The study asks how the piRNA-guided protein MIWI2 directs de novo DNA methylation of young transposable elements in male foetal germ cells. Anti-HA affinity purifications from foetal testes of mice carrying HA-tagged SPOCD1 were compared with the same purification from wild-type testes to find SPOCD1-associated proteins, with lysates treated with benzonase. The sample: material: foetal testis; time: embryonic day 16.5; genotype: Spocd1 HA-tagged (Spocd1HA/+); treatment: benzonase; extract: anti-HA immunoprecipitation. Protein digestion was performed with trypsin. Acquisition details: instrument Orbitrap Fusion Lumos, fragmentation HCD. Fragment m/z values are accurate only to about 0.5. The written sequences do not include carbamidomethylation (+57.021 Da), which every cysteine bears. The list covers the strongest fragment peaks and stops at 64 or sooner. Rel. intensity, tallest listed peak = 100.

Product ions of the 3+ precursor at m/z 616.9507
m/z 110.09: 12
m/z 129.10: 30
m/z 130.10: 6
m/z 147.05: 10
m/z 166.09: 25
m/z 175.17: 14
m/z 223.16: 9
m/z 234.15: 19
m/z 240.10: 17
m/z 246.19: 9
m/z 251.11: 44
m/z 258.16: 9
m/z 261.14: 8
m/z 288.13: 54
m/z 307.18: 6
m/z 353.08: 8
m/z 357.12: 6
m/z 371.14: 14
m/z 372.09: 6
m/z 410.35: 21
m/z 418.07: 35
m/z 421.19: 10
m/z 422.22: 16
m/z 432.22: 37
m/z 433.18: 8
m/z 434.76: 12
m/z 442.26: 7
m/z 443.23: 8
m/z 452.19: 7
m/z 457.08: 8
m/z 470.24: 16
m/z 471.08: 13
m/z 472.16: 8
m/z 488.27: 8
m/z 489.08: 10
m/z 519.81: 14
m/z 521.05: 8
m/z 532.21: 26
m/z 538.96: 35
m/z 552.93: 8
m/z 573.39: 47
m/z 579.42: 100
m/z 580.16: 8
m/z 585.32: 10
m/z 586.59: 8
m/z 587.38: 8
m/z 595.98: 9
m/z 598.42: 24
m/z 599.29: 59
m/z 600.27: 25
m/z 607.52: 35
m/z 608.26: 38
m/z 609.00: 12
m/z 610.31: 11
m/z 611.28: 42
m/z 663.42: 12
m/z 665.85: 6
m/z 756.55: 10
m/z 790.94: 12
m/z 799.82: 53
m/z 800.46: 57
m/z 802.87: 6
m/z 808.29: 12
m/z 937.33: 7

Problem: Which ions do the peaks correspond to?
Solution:
  147.05 y1
  261.14 y3
  421.19 y4
  808.29 y7
  937.33 y8
  599.29 y10^2
  663.42 y11^2
  756.55 y13^2
  799.82 y14^2
  579.42 y15^3
  251.11 b2
  457.08 b8^2
  129.10 y1-18
  223.16 a2
  611.28 p-18^3
  110.09 H immonium

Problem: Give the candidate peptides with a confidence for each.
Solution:
- IHSGEKPYECQVCGGK (confidence 99%)